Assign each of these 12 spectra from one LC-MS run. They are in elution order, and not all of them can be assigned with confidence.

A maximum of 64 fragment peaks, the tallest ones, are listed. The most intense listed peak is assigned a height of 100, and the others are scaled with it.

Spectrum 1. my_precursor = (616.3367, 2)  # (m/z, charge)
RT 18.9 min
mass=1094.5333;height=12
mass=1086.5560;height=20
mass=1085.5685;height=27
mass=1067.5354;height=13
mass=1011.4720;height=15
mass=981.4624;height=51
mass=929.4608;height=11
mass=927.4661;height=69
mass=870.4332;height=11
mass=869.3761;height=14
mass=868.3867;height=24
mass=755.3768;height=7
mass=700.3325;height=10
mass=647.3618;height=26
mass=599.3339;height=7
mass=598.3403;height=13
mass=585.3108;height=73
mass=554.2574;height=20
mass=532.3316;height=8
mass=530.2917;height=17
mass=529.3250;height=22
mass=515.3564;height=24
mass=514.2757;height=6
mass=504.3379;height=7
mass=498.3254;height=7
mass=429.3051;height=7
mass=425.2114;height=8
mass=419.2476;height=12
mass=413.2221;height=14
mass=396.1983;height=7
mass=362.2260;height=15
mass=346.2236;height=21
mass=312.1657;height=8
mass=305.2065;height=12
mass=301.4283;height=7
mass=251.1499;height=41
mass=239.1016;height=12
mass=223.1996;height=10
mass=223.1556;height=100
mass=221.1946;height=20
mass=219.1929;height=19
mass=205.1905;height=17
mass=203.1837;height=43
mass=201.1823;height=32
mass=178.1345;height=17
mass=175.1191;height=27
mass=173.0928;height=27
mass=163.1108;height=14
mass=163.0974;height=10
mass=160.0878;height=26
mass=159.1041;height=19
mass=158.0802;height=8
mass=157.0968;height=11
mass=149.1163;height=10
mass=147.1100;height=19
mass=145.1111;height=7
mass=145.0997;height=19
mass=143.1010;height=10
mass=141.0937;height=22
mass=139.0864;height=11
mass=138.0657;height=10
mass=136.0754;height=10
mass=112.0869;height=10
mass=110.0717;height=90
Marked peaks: immonium R-NH3 (112.09); y2 (173.09); y3-NH3 (312.17); b1 (362.23); b2 (419.25); a3 (504.34); y5 (514.28); b8++ (530.29); b3 (532.33); y6 (585.31); b4 (647.36); y7 (700.33); y9 (870.43)
Suggested sequence: (itraq8)-GGIDAGQRPG (confidence 0.99)
Mods: an iTRAQ 8-plex tag on the N-terminus
Precursor mass error: -2.8 ppm
Matched intensity: 18%
Cleavages seen: 6 of 9
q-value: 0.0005
Neutral mass: 1230.659 Da
Residues whose order the peaks leave open: G6-R8, P9-G10

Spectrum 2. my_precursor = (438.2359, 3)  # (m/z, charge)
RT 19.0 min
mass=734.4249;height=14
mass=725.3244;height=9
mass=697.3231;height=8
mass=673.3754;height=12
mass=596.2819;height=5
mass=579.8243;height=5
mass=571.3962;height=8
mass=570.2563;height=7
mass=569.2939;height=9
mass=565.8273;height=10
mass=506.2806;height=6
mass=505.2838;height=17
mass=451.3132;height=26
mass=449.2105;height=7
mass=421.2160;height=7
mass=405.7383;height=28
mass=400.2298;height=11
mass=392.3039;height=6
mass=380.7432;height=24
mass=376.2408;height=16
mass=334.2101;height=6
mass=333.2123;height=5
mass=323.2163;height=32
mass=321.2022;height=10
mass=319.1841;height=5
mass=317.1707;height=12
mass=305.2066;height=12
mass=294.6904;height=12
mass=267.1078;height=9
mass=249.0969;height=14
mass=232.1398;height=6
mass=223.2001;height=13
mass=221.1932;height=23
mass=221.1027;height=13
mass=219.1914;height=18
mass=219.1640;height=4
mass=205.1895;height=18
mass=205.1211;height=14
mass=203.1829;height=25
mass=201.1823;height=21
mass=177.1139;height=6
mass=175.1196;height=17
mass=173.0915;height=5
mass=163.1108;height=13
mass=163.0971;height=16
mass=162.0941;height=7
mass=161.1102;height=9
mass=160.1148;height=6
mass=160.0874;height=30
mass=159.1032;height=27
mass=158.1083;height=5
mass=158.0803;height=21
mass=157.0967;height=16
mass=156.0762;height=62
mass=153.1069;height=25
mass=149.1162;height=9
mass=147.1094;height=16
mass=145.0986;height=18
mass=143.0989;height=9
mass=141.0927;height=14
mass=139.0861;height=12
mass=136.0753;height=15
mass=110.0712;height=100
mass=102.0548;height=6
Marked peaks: immonium E (102.05); immonium H (110.07); immonium Y (136.08); y2++ (294.69); a3 (421.22); b3 (449.21); y1 (451.31); b4 (596.28); a5 (697.32); b5 (725.32)
Suggested sequence: RYEFEHK(itraq8) (confidence 0.50)
Neutral mass: 1311.686 Da

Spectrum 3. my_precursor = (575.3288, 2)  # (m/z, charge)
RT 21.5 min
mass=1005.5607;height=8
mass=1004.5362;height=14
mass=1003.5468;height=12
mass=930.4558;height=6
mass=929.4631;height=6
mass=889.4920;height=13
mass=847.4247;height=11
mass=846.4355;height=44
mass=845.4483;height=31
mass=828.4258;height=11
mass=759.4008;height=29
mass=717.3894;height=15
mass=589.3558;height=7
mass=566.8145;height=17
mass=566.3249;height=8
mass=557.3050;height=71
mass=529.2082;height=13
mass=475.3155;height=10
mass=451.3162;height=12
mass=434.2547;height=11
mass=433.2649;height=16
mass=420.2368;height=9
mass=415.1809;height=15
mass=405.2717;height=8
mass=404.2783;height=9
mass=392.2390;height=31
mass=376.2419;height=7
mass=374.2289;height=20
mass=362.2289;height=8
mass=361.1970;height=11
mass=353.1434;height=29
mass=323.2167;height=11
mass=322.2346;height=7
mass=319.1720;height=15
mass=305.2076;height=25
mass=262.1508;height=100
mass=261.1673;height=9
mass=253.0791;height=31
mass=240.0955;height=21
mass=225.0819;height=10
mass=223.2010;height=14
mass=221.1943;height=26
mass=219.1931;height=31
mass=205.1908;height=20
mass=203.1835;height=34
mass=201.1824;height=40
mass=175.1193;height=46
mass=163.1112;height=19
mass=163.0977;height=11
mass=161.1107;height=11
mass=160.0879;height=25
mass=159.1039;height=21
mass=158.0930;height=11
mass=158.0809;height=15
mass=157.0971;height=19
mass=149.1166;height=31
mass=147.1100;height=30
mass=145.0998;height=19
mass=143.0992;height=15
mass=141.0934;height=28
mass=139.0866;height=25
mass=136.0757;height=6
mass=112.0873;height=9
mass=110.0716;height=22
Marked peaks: immonium R-NH3 (112.09); y1-NH3 (158.09); y1 (175.12); y2 (262.15); y3 (319.17); a1 (405.27); b1 (433.26); parent-H2O++ (566.32); parent-NH3++ (566.81); b3 (589.36); y7 (717.39)
Suggested sequence: (itraq8)-QGVIEGSR (confidence 0.98)
Mods: an iTRAQ 8-plex tag on the N-terminus
Precursor mass error: -2.3 ppm
Matched intensity: 20%
Cleavages seen: 5 of 7
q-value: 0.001
Neutral mass: 1148.643 Da
Residues whose order the peaks leave open: G2-V3, I4-E5

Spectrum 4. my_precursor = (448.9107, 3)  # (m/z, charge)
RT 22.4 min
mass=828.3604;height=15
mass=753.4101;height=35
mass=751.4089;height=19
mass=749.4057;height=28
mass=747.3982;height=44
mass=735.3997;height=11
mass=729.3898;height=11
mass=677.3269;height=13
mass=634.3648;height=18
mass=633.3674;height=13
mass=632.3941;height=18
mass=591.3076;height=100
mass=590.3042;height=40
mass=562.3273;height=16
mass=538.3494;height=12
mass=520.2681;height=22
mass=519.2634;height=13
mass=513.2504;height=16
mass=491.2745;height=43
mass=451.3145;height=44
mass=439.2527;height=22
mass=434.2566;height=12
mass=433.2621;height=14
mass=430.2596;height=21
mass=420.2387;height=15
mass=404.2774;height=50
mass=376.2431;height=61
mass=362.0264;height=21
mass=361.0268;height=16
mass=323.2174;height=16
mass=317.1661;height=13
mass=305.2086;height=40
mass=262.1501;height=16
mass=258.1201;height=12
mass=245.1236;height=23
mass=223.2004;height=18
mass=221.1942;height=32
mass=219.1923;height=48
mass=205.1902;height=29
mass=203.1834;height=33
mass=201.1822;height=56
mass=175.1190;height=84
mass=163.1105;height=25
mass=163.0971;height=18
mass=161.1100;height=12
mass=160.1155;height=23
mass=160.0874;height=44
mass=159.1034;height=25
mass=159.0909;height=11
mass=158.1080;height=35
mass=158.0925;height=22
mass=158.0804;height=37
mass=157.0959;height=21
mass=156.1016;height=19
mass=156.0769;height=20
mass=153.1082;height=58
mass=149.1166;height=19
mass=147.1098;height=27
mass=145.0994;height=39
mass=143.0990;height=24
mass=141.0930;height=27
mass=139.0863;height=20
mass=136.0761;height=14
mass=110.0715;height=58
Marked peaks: immonium H (110.07); y1-NH3 (158.09); y1 (175.12); y2-NH3 (245.12); y2 (262.15); b1 (404.28); y4 (513.25); b3 (632.39); y7 (828.36)
Suggested sequence: (itraq8)-VLDAENHSR (confidence 0.99)
Mods: an iTRAQ 8-plex tag on the N-terminus
Precursor mass error: +0.2 ppm
Matched intensity: 17%
Cleavages seen: 6 of 8
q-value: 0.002
Neutral mass: 1343.710 Da
Residues whose order the peaks leave open: A4-E5, N6-H7

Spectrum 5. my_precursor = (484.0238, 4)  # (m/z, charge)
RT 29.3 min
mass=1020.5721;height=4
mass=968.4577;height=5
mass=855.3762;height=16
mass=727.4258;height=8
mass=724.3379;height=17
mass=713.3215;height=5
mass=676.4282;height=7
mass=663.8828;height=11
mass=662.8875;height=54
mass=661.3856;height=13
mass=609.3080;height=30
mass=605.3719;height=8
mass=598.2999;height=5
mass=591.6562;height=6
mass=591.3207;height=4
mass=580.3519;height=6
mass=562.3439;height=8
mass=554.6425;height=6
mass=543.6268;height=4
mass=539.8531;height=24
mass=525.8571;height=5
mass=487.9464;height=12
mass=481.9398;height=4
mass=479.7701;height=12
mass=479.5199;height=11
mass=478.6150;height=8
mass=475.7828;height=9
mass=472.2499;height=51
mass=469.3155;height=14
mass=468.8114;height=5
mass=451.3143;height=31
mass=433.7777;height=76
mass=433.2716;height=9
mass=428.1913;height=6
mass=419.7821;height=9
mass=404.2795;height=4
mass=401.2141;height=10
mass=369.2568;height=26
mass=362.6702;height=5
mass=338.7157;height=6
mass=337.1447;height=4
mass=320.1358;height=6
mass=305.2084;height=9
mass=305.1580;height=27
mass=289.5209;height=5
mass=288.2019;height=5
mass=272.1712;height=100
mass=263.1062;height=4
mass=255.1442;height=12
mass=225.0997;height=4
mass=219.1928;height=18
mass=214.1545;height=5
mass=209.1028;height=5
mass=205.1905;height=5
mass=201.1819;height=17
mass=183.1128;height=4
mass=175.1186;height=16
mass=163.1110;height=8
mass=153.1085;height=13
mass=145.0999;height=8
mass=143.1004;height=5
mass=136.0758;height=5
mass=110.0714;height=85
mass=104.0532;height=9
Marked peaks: immonium M (104.05); immonium H (110.07); y1 (175.12); HA internal (209.10); y2-NH3 (255.14); y2 (272.17); y5++ (305.16); y6++ (362.67); b1++ (369.26); y3 (401.21); y7++ (428.19); b2++ (433.78); y4 (472.25); parent-H2O++++ (479.52); parent-NH3++++ (479.77); b7+++ (487.95); b4++ (539.85); b9+++ (554.64); b5++ (605.37); y5 (609.31); b6++ (662.89); y6 (724.34); y7 (855.38); y8 (968.46)
Suggested sequence: (itraq8)-K(itraq8)EVIMDHAEPR (confidence 0.99)
Mods: an iTRAQ 8-plex tag on the N-terminus and an iTRAQ 8-plex tag on K1
Precursor mass error: -2.7 ppm
Matched intensity: 67%
Cleavages seen: 10 of 10
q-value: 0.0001
Neutral mass: 1932.066 Da
Residues whose order the peaks leave open: none

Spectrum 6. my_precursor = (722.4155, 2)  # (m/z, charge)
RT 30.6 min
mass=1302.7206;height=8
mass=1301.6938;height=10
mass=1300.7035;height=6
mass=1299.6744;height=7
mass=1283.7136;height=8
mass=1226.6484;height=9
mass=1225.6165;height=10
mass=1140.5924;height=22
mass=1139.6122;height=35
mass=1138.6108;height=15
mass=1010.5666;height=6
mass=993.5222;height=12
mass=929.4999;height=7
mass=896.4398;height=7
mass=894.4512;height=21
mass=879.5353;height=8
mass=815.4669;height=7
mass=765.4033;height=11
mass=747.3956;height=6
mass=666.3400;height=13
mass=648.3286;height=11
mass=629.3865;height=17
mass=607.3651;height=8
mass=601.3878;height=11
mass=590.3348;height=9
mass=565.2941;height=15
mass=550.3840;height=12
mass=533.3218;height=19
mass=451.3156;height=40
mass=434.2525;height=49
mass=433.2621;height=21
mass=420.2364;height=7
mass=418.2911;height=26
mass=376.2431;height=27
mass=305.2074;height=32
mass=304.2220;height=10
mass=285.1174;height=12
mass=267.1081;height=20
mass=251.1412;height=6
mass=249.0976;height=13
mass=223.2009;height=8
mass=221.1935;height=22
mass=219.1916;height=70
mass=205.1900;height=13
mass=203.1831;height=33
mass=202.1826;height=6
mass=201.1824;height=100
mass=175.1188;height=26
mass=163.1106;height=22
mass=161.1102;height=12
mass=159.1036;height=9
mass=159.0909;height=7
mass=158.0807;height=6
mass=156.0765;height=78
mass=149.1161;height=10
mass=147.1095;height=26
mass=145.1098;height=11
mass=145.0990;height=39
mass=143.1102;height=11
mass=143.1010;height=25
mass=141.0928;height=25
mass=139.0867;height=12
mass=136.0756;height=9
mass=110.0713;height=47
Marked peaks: b1 (434.25); y1 (451.32); y2 (550.38); b2 (565.29); b4-H2O (747.40); b4 (765.40); y5 (879.54); b5 (894.45); b6 (993.52); y6 (1010.57)
Suggested sequence: (itraq8)-EMLSEVK(itraq8) (confidence 0.70)
Neutral mass: 1442.816 Da

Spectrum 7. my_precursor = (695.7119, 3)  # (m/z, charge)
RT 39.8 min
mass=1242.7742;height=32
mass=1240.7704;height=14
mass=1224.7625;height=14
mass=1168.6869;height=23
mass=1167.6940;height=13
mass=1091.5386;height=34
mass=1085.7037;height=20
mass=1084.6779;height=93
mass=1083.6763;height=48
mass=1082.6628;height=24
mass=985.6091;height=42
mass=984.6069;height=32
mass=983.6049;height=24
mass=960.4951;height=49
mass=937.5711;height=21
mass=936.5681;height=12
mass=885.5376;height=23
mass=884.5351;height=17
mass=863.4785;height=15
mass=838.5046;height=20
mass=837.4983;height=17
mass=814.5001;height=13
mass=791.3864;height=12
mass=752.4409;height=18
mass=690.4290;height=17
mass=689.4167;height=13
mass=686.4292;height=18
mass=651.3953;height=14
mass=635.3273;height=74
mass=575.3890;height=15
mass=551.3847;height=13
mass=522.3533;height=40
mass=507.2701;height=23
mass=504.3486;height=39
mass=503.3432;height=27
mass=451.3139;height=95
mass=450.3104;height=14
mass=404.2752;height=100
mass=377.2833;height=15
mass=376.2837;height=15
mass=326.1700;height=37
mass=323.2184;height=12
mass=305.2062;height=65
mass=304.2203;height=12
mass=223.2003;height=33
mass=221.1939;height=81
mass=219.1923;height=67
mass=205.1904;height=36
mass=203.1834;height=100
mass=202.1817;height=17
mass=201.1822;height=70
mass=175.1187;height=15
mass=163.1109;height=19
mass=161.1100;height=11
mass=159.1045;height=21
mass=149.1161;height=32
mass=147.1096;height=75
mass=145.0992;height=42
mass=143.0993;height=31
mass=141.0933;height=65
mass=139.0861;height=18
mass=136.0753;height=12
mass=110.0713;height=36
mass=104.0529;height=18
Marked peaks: immonium M (104.05); y1 (451.31); b2 (507.27); y2 (522.35); b3 (635.33); y3 (651.40); y4 (752.44); y5-NH3 (863.48); b6 (960.50); b7 (1091.54)
Suggested sequence: (itraq8)-SDQPLDMIQTEAK(itraq8) picked at isotope +1 (confidence 0.99)
Mods: an iTRAQ 8-plex tag on the N-terminus and an iTRAQ 8-plex tag on K13
Matched intensity: 18%
Cleavages seen: 8 of 12
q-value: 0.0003
Neutral mass: 2084.114 Da (M+1 peak)
Residues whose order the peaks leave open: S1-D2, P4-D6, I8-Q9

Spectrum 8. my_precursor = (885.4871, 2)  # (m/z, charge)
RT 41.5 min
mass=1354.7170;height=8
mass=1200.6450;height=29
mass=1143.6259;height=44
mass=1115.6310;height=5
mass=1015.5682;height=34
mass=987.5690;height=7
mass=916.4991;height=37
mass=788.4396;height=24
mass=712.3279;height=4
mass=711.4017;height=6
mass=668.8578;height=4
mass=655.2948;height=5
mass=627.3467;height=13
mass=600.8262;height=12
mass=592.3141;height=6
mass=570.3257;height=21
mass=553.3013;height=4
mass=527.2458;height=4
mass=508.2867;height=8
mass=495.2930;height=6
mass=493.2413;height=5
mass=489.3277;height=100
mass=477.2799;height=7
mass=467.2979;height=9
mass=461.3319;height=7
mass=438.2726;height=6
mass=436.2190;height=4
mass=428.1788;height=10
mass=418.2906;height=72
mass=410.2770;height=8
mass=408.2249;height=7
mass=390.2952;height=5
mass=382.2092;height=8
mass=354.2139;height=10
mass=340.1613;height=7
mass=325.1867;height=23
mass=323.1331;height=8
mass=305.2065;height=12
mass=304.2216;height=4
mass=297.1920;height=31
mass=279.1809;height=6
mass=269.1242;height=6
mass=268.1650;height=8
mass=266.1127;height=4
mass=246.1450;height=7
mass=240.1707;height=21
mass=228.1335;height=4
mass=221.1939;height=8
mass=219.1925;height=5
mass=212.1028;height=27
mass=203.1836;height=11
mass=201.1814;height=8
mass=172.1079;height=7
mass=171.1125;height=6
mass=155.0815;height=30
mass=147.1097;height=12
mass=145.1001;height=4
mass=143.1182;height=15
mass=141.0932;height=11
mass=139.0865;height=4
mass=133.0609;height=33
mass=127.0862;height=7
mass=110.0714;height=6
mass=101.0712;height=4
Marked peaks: immonium Q (101.07); GP-CO internal (127.09); y1 (133.06); GI-CO internal (143.12); GP internal (155.08); GI internal (171.11); GPG internal (212.10); y2-H2O (228.13); y2 (246.15); PGI internal (268.17); GPGI internal (325.19); QGPG internal (340.16); VQGP internal (382.21); a1 (390.30); b1 (418.29); PSDQ internal (428.18); a2 (461.33); b2 (489.33); PSDQV internal (527.25); y6-NH3 (553.30); y6 (570.33); y7 (627.35); b5 (788.44); b6 (916.50); a7 (987.57); b7 (1015.57); a8 (1115.63); b8 (1143.63); b9 (1200.65); b11 (1354.72)
Suggested sequence: (itraq8)-LAPSDQVQGPGIGIN (confidence 0.99)
Mods: an iTRAQ 8-plex tag on the N-terminus
Precursor mass error: -1.7 ppm
Matched intensity: 69%
Cleavages seen: 10 of 14
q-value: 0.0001
Neutral mass: 1768.960 Da
Residues whose order the peaks leave open: P3-D5, P10-G11, I12-G13

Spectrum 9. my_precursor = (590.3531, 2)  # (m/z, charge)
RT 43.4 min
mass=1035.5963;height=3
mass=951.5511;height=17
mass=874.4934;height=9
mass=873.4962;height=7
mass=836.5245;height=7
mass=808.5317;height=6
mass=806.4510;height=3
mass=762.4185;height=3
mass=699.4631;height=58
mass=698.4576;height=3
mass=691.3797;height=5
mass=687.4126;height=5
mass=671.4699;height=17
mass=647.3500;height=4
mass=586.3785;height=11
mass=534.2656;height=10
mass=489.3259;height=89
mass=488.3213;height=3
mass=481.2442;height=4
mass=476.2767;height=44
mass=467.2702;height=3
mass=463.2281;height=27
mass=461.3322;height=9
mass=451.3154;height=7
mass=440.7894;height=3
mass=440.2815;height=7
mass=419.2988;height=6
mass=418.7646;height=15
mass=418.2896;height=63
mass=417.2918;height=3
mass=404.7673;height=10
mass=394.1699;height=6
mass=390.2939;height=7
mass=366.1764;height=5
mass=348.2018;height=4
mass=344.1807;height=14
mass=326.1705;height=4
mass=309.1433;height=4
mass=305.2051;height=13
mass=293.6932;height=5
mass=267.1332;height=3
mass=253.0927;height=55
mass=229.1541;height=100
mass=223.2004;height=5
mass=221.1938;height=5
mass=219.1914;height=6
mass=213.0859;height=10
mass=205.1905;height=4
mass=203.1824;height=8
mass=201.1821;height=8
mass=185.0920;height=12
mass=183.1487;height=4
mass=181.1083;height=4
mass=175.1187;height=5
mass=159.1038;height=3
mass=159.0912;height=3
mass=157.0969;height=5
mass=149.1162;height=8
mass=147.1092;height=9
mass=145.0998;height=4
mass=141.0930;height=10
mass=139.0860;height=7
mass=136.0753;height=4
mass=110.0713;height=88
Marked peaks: immonium H (110.07); DP-CO internal (185.09); DP internal (213.09); y2 (229.15); HD internal (253.09); y3-H2O (326.17); y3 (344.18); PLH internal (348.20); LHD internal (366.18); a1 (390.29); b1 (418.29); b5++ (418.76); a2 (461.33); y4-H2O (463.23); b6-H2O++ (467.27); b6++ (476.28); y4 (481.24); b2 (489.33); b3 (586.38); a4 (671.47); y6 (691.38); b4 (699.46); y7 (762.42); a5 (808.53); b5 (836.52); b6 (951.55)
Suggested sequence: (itraq8)-LAPLHDPL (confidence 0.95)
Mods: an iTRAQ 8-plex tag on the N-terminus
Precursor mass error: -4.2 ppm
Matched intensity: 76%
Cleavages seen: 6 of 7
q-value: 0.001
Neutral mass: 1178.692 Da
Residues whose order the peaks leave open: P7-L8

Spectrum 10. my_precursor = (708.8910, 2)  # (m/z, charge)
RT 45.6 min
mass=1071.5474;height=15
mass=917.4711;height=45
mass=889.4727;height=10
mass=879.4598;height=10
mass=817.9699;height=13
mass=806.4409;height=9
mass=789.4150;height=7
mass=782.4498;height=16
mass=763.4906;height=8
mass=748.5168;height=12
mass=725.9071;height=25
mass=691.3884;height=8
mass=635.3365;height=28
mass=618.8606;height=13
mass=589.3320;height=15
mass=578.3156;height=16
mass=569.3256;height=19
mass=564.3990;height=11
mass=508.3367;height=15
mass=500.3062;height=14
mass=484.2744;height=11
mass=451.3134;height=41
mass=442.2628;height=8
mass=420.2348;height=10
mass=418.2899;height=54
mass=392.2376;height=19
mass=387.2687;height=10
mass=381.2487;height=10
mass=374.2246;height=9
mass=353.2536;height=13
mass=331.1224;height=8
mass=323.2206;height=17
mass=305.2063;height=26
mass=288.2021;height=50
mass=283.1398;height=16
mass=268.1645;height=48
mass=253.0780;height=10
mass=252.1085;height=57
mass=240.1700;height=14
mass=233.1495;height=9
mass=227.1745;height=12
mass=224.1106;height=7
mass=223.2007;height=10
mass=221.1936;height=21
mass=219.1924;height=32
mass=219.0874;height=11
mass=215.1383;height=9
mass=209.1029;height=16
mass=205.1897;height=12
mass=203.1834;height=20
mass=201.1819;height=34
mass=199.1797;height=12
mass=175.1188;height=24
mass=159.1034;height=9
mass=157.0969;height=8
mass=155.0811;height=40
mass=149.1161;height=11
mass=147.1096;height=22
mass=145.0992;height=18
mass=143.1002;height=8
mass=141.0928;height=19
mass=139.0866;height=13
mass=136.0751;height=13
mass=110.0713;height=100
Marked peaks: y2-H2O (215.14); y2 (233.15); b1 (392.24); y5 (500.31); b2 (578.32); b3 (635.34); y8 (782.45); b5 (789.42); a6 (889.47); b6 (917.47); b8 (1071.55)
Suggested sequence: (itraq8)-SWGPGQPGLLT (confidence 0.80)
Neutral mass: 1415.767 Da

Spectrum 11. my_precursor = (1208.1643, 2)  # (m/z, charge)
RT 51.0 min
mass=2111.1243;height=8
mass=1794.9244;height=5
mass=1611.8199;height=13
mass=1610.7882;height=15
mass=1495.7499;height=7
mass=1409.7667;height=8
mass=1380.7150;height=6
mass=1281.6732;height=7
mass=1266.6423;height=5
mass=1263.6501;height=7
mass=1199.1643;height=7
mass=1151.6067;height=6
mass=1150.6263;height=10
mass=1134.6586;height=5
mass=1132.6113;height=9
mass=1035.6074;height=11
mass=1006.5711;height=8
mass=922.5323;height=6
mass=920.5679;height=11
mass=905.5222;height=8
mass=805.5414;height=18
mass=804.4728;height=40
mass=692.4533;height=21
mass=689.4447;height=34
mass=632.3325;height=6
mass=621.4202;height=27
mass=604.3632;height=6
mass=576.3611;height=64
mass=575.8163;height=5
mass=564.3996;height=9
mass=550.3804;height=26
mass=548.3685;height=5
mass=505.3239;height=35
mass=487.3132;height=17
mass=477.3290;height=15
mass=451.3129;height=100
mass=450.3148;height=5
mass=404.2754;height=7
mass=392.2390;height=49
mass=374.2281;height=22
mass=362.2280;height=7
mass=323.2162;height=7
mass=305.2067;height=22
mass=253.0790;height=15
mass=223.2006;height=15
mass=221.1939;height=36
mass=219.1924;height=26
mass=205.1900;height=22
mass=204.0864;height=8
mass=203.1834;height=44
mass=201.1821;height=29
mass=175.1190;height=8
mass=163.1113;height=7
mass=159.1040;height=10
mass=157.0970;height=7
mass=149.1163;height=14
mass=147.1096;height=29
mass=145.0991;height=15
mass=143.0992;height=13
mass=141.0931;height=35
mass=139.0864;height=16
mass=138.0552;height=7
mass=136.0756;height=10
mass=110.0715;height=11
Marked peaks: b1 (392.24); y1 (451.31); a2 (477.33); b2-H2O (487.31); b2 (505.32); a3 (548.37); y2 (550.38); b3 (576.36); y3 (621.42); b4 (689.44); y4 (692.45); b5 (804.47); y5 (805.54); b6 (905.52); y6 (920.57); b7 (1006.57); y7 (1035.61); b9-H2O (1132.61); y8 (1134.66); b9 (1150.63); parent-H2O++ (1199.16); b10-H2O (1263.65); b10 (1281.67); b11 (1380.72); y11 (1409.77); b12 (1495.75); b13 (1610.79); y13 (1611.82); b15 (1794.92)
Suggested sequence: (itraq8)-SIAIDTTGSMVDDIAAVK(itraq8) (confidence 0.99)
Mods: an iTRAQ 8-plex tag on the N-terminus and an iTRAQ 8-plex tag on K18
Precursor mass error: -2.0 ppm
Matched intensity: 54%
Cleavages seen: 16 of 17
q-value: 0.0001
Neutral mass: 2414.314 Da
Residues whose order the peaks leave open: G8-S9

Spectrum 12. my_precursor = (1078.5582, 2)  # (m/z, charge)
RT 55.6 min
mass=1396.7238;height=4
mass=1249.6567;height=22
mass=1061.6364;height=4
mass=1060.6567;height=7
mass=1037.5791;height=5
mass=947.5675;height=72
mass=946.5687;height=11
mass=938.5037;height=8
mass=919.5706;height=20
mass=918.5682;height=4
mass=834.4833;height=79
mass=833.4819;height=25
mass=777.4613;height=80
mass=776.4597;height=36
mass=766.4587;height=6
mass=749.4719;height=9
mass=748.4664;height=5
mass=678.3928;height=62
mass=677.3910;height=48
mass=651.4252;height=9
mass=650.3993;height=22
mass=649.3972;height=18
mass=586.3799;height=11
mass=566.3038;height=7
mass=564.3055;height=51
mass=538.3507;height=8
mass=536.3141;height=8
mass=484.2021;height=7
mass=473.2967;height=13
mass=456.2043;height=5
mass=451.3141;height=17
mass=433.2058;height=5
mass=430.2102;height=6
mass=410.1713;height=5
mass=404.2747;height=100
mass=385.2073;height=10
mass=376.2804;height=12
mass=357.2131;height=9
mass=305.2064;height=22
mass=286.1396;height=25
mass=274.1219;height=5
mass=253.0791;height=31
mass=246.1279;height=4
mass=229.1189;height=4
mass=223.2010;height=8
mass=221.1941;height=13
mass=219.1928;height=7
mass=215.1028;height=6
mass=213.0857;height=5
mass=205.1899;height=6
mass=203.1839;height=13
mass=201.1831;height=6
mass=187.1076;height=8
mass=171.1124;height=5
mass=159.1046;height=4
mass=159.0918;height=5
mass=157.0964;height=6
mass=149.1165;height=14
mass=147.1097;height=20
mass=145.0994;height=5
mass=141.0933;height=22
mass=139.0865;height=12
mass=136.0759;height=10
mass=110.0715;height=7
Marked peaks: b2 (171.11); b3 (286.14); a4 (357.21); b4 (385.21); y1 (451.31); y2 (538.35); y4 (766.46); y6 (938.50); y7 (1037.58); y9 (1249.66); y10 (1396.72)
Suggested sequence: AVDVIDFFPDVGDDLSK(itraq8) (confidence 0.90)
Mods: an iTRAQ 8-plex tag on K17
Precursor mass error: +1.2 ppm
Matched intensity: 11%
Cleavages seen: 10 of 16
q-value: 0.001
Neutral mass: 2155.102 Da
Residues whose order the peaks leave open: A1-V2, I5-F7, P9-D10, G12-D13, D14-L15

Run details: The sample under study is from Penaeus vannamei. Conditions of this sample: material: hepatopancreas; treatment: white spot syndrome virus infection; time: 12 h post infection. Enzyme: trypsin. Instrument for these spectra: Q Exactive HF.